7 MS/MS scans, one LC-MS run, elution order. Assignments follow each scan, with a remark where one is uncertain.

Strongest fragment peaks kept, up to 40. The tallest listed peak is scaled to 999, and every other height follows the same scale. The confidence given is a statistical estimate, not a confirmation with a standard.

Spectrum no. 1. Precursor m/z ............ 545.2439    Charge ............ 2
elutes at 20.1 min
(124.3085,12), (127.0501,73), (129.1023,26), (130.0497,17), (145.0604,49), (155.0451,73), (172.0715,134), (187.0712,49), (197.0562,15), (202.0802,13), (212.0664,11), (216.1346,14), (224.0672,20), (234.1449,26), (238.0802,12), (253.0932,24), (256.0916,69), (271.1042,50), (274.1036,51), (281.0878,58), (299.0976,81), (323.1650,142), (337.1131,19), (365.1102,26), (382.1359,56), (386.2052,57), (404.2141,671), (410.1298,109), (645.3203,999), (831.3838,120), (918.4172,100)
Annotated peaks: 127.0501 int. SG-H2O, 129.1023 y1-H2O, 145.0604 int. SG, 155.0451 b2-NH3, 172.0715 b2, 187.0712 int. GE, 202.0802 int. NS, 216.1346 y2-H2O, 234.1449 y2, 256.0916 int. SGE-H2O, 274.1036 int. SGE, 299.0976 b4-NH3, 323.1650 y7 2+, 386.2052 y4-H2O, 404.2141 y4, 645.3203 y7, 831.3838 y9, 918.4172 y10
Match: GNSGEP(ox)GAP(ox)GSK
Confidence: low
Measured neutral mass: 1088.473 Da

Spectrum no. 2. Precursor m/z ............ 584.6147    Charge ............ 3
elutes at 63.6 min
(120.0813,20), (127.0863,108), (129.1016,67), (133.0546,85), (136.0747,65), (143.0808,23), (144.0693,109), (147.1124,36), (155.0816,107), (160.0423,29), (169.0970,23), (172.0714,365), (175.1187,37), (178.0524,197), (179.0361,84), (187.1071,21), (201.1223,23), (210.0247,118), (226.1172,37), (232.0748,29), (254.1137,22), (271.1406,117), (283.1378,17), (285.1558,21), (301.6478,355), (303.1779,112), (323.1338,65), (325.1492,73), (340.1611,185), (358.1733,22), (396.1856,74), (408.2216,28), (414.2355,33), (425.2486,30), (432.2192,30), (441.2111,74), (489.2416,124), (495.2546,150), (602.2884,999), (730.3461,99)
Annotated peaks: 127.0863 a2, 155.0816 b2, 172.0714 int. NG, 175.1187 y1, 271.1406 int. GVN, 285.1558 int. GAVG, 301.6478 y6 2+, 303.1779 y3, 325.1492 b4, 396.1856 b5, 432.2192 y4, 441.2111 int. P(ox)GVNG, 489.2416 y5, 495.2546 b6, 602.2884 y6, 730.3461 y8
Match: GPP(ox)GAVGSP(ox)GVNGAP(ox)GEAGR
Confidence: medium
Measured neutral mass: 1750.822 Da

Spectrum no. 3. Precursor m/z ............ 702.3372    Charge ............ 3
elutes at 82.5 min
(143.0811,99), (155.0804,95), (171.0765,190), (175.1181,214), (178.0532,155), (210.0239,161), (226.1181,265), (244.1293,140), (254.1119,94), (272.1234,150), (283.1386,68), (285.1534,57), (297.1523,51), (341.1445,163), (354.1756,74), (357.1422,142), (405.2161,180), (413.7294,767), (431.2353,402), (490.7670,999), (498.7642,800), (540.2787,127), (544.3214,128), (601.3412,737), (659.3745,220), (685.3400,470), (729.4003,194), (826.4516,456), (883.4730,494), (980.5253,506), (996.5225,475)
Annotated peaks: 143.0811 int. P(ox)G-CO, 155.0804 int. GP, 171.0765 int. P(ox)G, 175.1181 y1, 226.1181 int. PQ, 254.1119 int. P(ox)GT-H2O, 272.1234 int. P(ox)GT, 283.1386 int. GPQ, 341.1445 int. ADGP, 357.1422 int. P(ox)GAD, 405.2161 y8-NH3 2+, 413.7294 y8 2+, 431.2353 y4, 490.7670 y10 2+, 544.3214 y5, 601.3412 y6, 729.4003 y7, 826.4516 y8, 883.4730 y9, 980.5253 y10
Match: GSP(ox)GADGPAGAP(ox)GTPGPQGIAGQR
Confidence: very low
Other possibilities: GSP(ox)GADGPAGAPGTP(ox)GPQGIAGQR (very low); GSPGADGPAGAP(ox)GTP(ox)GPQGIAGQR (very low)
The doubt is over which residue is modified.
Measured neutral mass: 2103.990 Da

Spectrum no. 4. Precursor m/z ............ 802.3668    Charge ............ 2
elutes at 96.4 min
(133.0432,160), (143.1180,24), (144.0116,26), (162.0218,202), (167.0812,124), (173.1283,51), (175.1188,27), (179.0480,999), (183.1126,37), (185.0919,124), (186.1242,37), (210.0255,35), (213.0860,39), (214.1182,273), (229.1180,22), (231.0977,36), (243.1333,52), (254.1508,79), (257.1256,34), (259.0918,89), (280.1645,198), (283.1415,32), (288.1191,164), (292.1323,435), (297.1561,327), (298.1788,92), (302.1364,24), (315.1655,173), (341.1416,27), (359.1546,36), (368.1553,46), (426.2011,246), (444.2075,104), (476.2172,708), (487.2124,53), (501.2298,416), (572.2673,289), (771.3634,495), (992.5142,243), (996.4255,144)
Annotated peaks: 133.0432 immonium C(cam), 167.0812 int. PS-H2O, 179.0480 y1, 185.0919 int. PS, 186.1242 a2, 213.0860 int. TE-H2O, 214.1182 b2, 229.1180 int. VE, 231.0977 int. TE, 257.1256 int. GAQ, 259.0918 int. EE, 288.1191 int. TEG, 292.1323 y2, 297.1561 b3-H2O, 315.1655 b3, 359.1546 int. TEGA, 426.2011 b4-H2O, 444.2075 b4, 476.2172 y4, 501.2298 b5, 572.2673 b6, 771.3634 b8
Match: (carb)-AVTEGAQAVEEPSIC(cam)
Confidence: fairly high
Error: -0.3 ppm | Measured neutral mass: 1602.719 Da | Order not fixed by the main ion series: A1-V2, Q7-A8, V9-E11, P12-S13

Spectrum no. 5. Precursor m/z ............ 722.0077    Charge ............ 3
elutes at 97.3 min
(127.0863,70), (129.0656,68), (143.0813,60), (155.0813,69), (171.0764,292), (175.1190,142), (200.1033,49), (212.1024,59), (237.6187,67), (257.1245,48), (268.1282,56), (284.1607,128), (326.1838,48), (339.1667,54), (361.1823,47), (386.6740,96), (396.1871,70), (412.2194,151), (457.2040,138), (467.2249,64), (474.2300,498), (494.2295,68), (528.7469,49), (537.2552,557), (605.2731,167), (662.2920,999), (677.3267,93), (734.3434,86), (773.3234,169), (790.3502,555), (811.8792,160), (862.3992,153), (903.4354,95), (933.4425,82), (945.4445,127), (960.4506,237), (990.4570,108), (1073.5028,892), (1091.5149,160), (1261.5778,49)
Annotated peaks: 127.0863 int. GP-CO, 129.0656 b2, 143.0813 int. AA, 155.0813 int. GP, 171.0764 int. P(ox)G, 175.1190 y1, 200.1033 b3, 237.6187 y4 2+, 257.1245 b4, 268.1282 int. GPP(ox), 284.1607 int. P(ox)GL, 339.1667 int. AGPP(ox), 361.1823 y3, 386.6740 y7-H2O 2+, 412.2194 int. P(ox)GLQ, 457.2040 y4-NH3, 467.2249 b6, 474.2300 y4, 528.7469 y10-NH3 2+, 537.2552 y10 2+, 605.2731 y5, 662.2920 y6, 734.3434 b9, 773.3234 y7-NH3, 790.3502 y7, 811.8792 y17-H2O 2+, 862.3992 b11, 903.4354 y8, 933.4425 b12, 945.4445 y20-H2O 2+, 960.4506 y9, 990.4570 b13, 1073.5028 y10, 1091.5149 b14, 1261.5778 b16
Match: GAAGPP(ox)GPP(ox)GAAGTP(ox)GLQGMP(ox)GER
Confidence: low
Other possibilities: GAAGP(ox)P(ox)GPPGAAGTP(ox)GLQGMP(ox)GER (very low); GAAGPPGP(ox)P(ox)GAAGTP(ox)GLQGMP(ox)GER (very low)
The doubt is over which residue is modified.
Measured neutral mass: 2163.001 Da

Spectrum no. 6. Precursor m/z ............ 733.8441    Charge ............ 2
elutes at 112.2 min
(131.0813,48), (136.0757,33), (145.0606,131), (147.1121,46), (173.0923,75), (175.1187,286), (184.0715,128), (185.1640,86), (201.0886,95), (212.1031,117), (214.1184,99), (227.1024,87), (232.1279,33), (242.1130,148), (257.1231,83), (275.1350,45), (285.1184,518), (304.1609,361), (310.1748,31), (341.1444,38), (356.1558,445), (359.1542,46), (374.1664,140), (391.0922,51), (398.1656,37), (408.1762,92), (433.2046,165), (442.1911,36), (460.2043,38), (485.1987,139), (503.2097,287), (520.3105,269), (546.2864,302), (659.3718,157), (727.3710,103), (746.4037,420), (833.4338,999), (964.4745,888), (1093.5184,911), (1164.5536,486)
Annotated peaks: 145.0606 b1, 173.0923 int. TA, 175.1187 y1, 184.0715 b2-H2O, 201.0886 int. AE, 275.1350 a3, 285.1184 b3-H2O, 304.1609 y2, 356.1558 b4-H2O, 359.1542 int. GTAE, 374.1664 b4, 433.2046 y3, 485.1987 b5-H2O, 503.2097 b5, 546.2864 y4, 659.3718 y5, 746.4037 y6, 833.4338 y7, 964.4745 y8, 1093.5184 y9, 1164.5536 y10
Match: (carb)-TGTAEMSSILEER
Confidence: fairly high
Error: +1.2 ppm | Measured neutral mass: 1465.674 Da | Order not fixed by the main ion series: G2-T3

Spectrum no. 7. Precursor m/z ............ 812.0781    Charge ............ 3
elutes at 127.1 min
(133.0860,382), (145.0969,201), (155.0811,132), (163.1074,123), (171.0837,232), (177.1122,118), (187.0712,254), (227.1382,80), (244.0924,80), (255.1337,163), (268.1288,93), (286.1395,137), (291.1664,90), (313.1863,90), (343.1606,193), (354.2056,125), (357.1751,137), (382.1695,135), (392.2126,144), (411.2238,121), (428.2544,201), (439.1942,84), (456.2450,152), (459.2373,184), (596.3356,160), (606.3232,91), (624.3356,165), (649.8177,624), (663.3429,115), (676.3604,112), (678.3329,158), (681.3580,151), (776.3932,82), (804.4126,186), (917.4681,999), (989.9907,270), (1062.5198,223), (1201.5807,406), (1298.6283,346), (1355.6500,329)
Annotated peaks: no ion series assigned
Match: unknown
Measured neutral mass: 2433.212 Da

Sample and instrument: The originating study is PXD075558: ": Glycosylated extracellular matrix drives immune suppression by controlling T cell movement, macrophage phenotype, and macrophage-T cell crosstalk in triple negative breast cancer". Taxon: Homo sapiens. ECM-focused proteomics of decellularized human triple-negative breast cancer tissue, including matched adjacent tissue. Cleavage enzyme: trypsin. The data come from Q Exactive.